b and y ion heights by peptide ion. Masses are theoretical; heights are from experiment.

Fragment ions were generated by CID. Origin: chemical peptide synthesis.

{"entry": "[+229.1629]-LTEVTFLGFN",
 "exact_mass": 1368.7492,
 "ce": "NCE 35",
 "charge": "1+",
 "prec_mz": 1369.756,
 "ions": [[444.302,2,"b2"],[573.345,19,"b3"],[672.413,22,"b4"],[773.461,26,"b5"],[920.529,50,"b6"],[1033.613,100,"b7"],[1090.635,56,"b8"],[1237.703,68,"b9"]]}

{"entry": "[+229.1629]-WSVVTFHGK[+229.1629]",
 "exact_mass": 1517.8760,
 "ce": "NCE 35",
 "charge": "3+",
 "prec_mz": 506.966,
 "ions": [[188.642,1,"y1^2"],[285.682,57,"y3^2"],[359.216,51,"y4^2"],[376.276,19,"y1"],[409.740,11,"y5^2"],[416.250,9,"b1"],[433.297,100,"y2"],[459.274,4,"y6^2"],[543.800,27,"b7^2"],[552.324,3,"y8^2"],[570.356,31,"y3"],[572.311,13,"b8^2"],[602.350,13,"b3"],[701.418,12,"b4"],[717.424,5,"y4"],[802.466,21,"b5"],[818.472,2,"y5"],[949.534,18,"b6"]]}

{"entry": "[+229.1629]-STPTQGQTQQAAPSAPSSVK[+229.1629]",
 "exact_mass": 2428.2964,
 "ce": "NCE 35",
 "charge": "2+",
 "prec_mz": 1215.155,
 "ions": [[376.276,9,"y1"],[418.250,3,"b2"],[475.344,4,"y2"],[562.376,5,"y3"],[616.350,2,"b4"],[649.408,2,"y4"],[700.391,1,"y12^2"],[744.409,7,"b5"],[746.461,49,"y5"],[801.430,3,"b6"],[817.498,10,"y6"],[904.530,4,"y7"],[929.489,9,"b7"],[1001.583,100,"y8"],[1006.534,5,"y18^2"],[1030.537,6,"b8"],[1057.058,2,"y19^2"],[1072.620,27,"y9"],[1143.657,14,"y10"],[1158.595,8,"b9"],[1271.716,5,"y11"],[1286.654,14,"b10"],[1357.691,25,"b11"],[1399.774,2,"y12"],[1428.728,77,"b12"],[1500.822,6,"y13"],[1612.813,6,"b14"],[1683.850,19,"b15"],[1685.902,11,"y15"],[1867.935,1,"b17"],[1954.967,1,"b18"]]}

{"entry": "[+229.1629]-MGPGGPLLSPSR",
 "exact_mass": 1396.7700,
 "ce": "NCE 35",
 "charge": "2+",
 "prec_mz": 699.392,
 "ions": [[359.204,10,"y3"],[361.211,41,"b1"],[385.232,1,"y7^2"],[418.232,36,"b2"],[446.236,21,"y4"],[515.285,2,"b3"],[519.291,2,"y11^2"],[559.320,11,"y5"],[572.306,13,"b4"],[629.328,33,"b5"],[672.404,4,"y6"],[726.381,2,"b6"],[769.457,19,"y7"],[826.478,13,"y8"],[839.465,39,"b7"],[883.500,9,"y9"],[952.549,49,"b8"],[980.552,58,"y10"],[1037.574,100,"y11"],[1039.581,54,"b9"],[1223.666,14,"b11"]]}

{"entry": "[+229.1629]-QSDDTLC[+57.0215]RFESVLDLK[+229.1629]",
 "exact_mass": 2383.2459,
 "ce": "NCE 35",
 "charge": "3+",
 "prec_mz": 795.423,
 "ions": [[358.229,4,"b1"],[359.239,2,"y4^2"],[376.276,12,"y1"],[445.261,2,"b2"],[489.360,59,"y2"],[560.288,21,"b3"],[590.345,1,"y8^2"],[603.293,9,"b8^2"],[604.387,11,"y3"],[668.395,4,"y9^2"],[675.315,36,"b4"],[676.827,13,"b9^2"],[717.471,12,"y4"],[741.348,23,"b10^2"],[748.411,3,"y10^2"],[776.362,7,"b5"],[784.864,3,"b11^2"],[816.539,4,"y5"],[834.398,7,"b12^2"],[855.477,59,"y12^2"],[889.446,8,"b6"],[890.940,8,"b13^2"],[903.571,16,"y6"],[912.990,34,"y13^2"],[948.454,100,"b14^2"],[970.503,3,"y14^2"],[1004.996,6,"b15^2"],[1014.019,14,"y15^2"],[1032.614,4,"y7"],[1049.477,3,"b7"],[1179.682,5,"y8"],[1335.783,1,"y9"]]}

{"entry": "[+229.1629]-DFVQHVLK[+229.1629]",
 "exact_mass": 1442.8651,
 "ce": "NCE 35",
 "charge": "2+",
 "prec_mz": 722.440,
 "ions": [[345.197,29,"b1"],[363.247,1,"y4^2"],[376.276,70,"y1"],[427.276,2,"y5^2"],[428.729,3,"b5^2"],[478.264,2,"b6^2"],[489.360,100,"y2"],[492.266,38,"b2"],[550.345,11,"y7^2"],[588.428,52,"y3"],[591.334,70,"b3"],[725.487,7,"y4"],[853.546,39,"y5"],[856.451,42,"b5"],[952.614,29,"y6"],[955.520,59,"b6"],[1068.604,49,"b7"],[1099.682,27,"y7"]]}

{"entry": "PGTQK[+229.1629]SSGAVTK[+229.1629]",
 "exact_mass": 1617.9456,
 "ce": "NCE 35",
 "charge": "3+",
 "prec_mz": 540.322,
 "ions": [[239.165,1,"y2^2"],[256.129,3,"b3"],[371.226,9,"b5^2"],[376.276,13,"y1"],[384.188,5,"b4"],[396.245,1,"y6^2"],[414.742,4,"b6^2"],[439.761,1,"y7^2"],[458.258,6,"b7^2"],[477.323,100,"y2"],[486.769,7,"b8^2"],[522.288,24,"b9^2"],[571.822,8,"b10^2"],[576.392,23,"y3"],[618.390,13,"y8^2"],[622.346,4,"b11^2"],[647.429,8,"y4"],[682.419,9,"y9^2"],[704.450,20,"y5"],[732.943,9,"y10^2"],[741.446,2,"b5"],[761.454,8,"y11^2"],[791.482,7,"y6"],[878.514,6,"y7"]]}

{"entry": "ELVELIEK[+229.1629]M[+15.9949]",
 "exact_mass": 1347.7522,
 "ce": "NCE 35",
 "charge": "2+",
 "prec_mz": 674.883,
 "ions": [[243.134,4,"b2"],[342.202,7,"b3"],[439.765,3,"y5^2"],[471.245,12,"b4"],[504.286,7,"y6^2"],[523.311,36,"y2"],[553.820,14,"y7^2"],[584.329,25,"b5"],[592.360,100,"b8^2"],[610.362,4,"y8^2"],[652.354,71,"y3"],[697.413,22,"b6"],[765.438,39,"y4"],[826.456,17,"b7"],[878.522,14,"y5"],[1007.564,14,"y6"],[1106.633,1,"y7"],[1183.714,11,"b8"]]}

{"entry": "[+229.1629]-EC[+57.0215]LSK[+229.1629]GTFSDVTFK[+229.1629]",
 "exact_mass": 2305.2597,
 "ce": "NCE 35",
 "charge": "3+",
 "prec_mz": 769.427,
 "ions": [[359.213,8,"b1"],[376.276,14,"y1"],[519.243,6,"b2"],[523.344,16,"y2"],[538.812,14,"b5^2"],[567.323,11,"b6^2"],[617.847,15,"b7^2"],[624.392,31,"y3"],[632.328,5,"b3"],[691.381,26,"b8^2"],[719.360,7,"b4"],[723.460,65,"y4"],[734.897,16,"b9^2"],[792.411,100,"b10^2"],[794.461,6,"y10^2"],[837.977,9,"y11^2"],[838.487,20,"y5"],[841.945,22,"b11^2"],[892.469,20,"b12^2"],[894.519,10,"y12^2"],[925.519,15,"y6"],[966.003,9,"b13^2"],[974.534,30,"y13^2"],[1072.588,9,"y7"],[1076.617,74,"b5"],[1133.639,1,"b6"],[1173.635,3,"y8"],[1230.657,8,"y9"],[1381.755,3,"b8"],[1583.814,3,"b10"],[1682.882,2,"b11"]]}

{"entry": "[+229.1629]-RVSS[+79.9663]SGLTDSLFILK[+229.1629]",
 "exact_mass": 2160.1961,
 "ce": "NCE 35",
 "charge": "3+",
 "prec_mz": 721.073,
 "ions": [[243.174,2,"b2^2"],[286.690,1,"b3^2"],[301.726,3,"y3^2"],[370.189,1,"b4^2"],[375.260,4,"y4^2"],[376.276,61,"y1"],[386.271,4,"b1"],[413.705,2,"b5^2"],[442.215,8,"b6^2"],[475.318,5,"y6^2"],[485.340,7,"b2"],[489.360,86,"y2"],[498.757,8,"b7^2"],[532.831,3,"y7^2"],[549.281,10,"b8^2"],[572.372,4,"b3"],[583.355,4,"y8^2"],[602.444,60,"y3"],[606.795,32,"b9^2"],[639.897,8,"y9^2"],[650.311,22,"b10^2"],[668.408,11,"y10^2"],[706.853,32,"b11^2"],[711.924,21,"y11^2"],[739.370,3,"b4"],[749.512,69,"y4"],[780.387,93,"b12^2"],[795.423,3,"y12^2"],[826.402,3,"b5"],[836.929,100,"b13^2"],[838.939,4,"y13^2"],[862.596,9,"y5"],[883.424,3,"b6"],[888.473,4,"y14^2"],[893.471,66,"b14^2"],[949.628,22,"y6"],[996.508,3,"b7"],[1064.655,7,"y7"],[1097.555,1,"b8"],[1165.703,7,"y8"],[1212.582,3,"b9"]]}